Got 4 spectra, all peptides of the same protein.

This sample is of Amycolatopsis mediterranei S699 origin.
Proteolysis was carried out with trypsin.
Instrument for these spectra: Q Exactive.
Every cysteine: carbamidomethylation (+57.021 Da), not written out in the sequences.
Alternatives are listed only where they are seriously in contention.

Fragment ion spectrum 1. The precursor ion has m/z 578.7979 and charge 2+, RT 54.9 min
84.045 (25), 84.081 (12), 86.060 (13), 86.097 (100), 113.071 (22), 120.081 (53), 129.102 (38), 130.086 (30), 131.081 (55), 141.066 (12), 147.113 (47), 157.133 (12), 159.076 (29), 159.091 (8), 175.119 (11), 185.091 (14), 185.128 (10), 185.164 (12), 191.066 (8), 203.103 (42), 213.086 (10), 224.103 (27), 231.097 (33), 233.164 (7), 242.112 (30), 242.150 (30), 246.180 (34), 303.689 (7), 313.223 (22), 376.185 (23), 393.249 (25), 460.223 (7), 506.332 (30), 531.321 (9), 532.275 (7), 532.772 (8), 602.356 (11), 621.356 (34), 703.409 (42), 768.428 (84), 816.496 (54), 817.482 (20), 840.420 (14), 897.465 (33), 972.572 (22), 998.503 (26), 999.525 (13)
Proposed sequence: GTTEFDLFVK
Probability: 99%
Not ruled out: none in contention
Identified fragments: 147.11 is y(1) +K, 246.18 is y(2) +V, 393.25 is y(3) +F, 506.33 is y(4) +L, 621.36 is y(5) +D, 768.43 is y(6) +F, 897.47 is y(7) +E, 998.50 is y(8) +T, 159.08 is b(2) +GT, 129.10 is y(1)-H2O, 130.09 is y(1)-NH3, 141.07 is b(2)-H2O, 242.11 is b(3)-H2O, 131.08 is a(2), 185.09 is internal-TT-H2O, 203.10 is internal-TT, 213.09 is internal-TE-H2O, 231.10 is internal-TE, 376.19 is internal-FDL, 84.05 is imm E-H2O, 84.08 is imm K-NH3, 86.10 is imm L/I, 120.08 is imm F
Another precursor seems to contribute: LAGVLTAVGSLR, 2+, precursor 578.86. Ions: 175.12 is y(1), 185.13 is b(2), 242.15 is b(3), 531.32 is y(5), 602.36 is y(6), 703.41 is y(7), 816.50 is y(8)

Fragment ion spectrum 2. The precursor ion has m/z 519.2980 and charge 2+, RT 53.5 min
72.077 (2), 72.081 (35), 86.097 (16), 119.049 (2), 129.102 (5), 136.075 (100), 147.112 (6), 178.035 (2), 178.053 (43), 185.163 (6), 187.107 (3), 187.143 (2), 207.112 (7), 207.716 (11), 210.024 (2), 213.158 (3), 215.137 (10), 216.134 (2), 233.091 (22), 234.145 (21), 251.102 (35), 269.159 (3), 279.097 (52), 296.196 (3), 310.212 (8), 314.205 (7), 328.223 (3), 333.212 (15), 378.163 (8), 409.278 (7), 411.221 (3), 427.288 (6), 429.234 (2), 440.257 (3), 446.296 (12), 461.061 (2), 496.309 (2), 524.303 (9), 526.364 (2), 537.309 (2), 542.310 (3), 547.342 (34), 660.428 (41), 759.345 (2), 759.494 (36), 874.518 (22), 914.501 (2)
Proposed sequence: YDVLTLVSK
Probability: 99%
Not ruled out: none in contention
Identified fragments: 147.11 is y(1) +K, 234.15 is y(2) +S, 333.21 is y(3) +V, 446.30 is y(4) +L, 547.34 is y(5) +T, 660.43 is y(6) +L, 759.49 is y(7) +V, 874.52 is y(8) +D, 279.10 is b(2) +YD, 378.16 is b(3) +V, 129.10 is y(1)-H2O, 216.13 is y(2)-H2O, 215.14 is y(4)-NH3²⁺, 251.10 is a(2), 185.16 is internal-VL-CO, 187.11 is internal-VS, 213.16 is internal-VL, 296.20 is internal-VLT-H2O, 310.21 is internal-LTL-H2O, 314.21 is internal-VLT, 328.22 is internal-LTL, 427.29 is internal-VLTL, 429.23 is internal-DVLT, 72.08 is imm V, 86.10 is imm L/I, 136.08 is imm Y

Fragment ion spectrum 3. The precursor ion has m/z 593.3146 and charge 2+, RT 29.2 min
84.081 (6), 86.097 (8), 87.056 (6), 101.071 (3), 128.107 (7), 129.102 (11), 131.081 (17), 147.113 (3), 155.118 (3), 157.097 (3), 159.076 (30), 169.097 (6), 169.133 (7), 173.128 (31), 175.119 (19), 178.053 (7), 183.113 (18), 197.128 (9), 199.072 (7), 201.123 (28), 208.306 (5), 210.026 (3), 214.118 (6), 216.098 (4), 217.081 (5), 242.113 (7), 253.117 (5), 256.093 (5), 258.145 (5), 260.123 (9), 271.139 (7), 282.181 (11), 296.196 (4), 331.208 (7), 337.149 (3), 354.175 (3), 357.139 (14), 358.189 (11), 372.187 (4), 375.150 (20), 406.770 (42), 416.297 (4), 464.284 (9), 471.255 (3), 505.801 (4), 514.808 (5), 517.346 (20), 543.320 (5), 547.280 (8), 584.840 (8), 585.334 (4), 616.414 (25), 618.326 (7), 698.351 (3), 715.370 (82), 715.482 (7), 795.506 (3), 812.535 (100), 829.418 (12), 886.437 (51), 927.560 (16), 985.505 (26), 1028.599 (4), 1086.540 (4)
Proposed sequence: VTVGNPASEGVR
Probability: 99%
Not ruled out: none in contention
Identified fragments: 175.12 is y(1) +R, 331.21 is y(3) +GV, 547.28 is y(5) +SE, 715.37 is y(7) +PA, 358.19 is y(7)²⁺, 829.42 is y(8) +N, 886.44 is y(9) +G, 985.51 is y(10) +V, 201.12 is b(2) +VT, 471.26 is b(5) +VGN, 698.35 is y(7)-NH3, 183.11 is b(2)-H2O, 282.18 is b(3)-H2O, 173.13 is a(2), 258.15 is internal-TVG, 271.14 is internal-VGN, 372.19 is internal-TVGN, 87.06 is imm N
Another precursor seems to contribute: TGTDPVVTLKR, 2+, precursor 593.84. Ions: 159.08 is b(2), 260.12 is b(3), 375.15 is b(4), 416.30 is y(3), 517.35 is y(4), 616.41 is y(5), 715.48 is y(6), 812.54 is y(7), 927.56 is y(8)

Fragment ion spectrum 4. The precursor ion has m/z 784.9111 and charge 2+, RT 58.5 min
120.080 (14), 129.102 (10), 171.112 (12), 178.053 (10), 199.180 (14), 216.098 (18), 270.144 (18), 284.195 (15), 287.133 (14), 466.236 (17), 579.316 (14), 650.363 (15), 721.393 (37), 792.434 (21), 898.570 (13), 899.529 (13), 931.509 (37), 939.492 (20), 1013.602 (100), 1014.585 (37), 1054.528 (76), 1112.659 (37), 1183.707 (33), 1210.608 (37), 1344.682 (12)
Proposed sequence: ISSAGVDFAAALAYGR
Probability: 99%
Not ruled out: none in contention
Identified fragments: 466.24 is y(4), 579.32 is y(5) +L, 650.36 is y(6) +A, 721.39 is y(7) +A, 792.43 is y(8) +A, 939.49 is y(9) +F, 1054.53 is y(10) +D, 1210.61 is y(12) +GV, 270.14 is b(3)-H2O, 216.10 is internal-SAG, 120.08 is imm F

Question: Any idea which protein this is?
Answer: Bifunctional aldehyde dehydrogenase/enoyl-CoA hydratase (RAM_07940, A0A9R0U6Z7).

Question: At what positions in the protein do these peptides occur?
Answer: ISSAGVDFAAALAYGR (34-49), GTTEFDLFVK (272-281), VTVGNPASEGVR (322-333), YDVLTLVSK (664-672).

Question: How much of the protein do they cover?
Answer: They account for 47 of the protein's 675 residues (7%).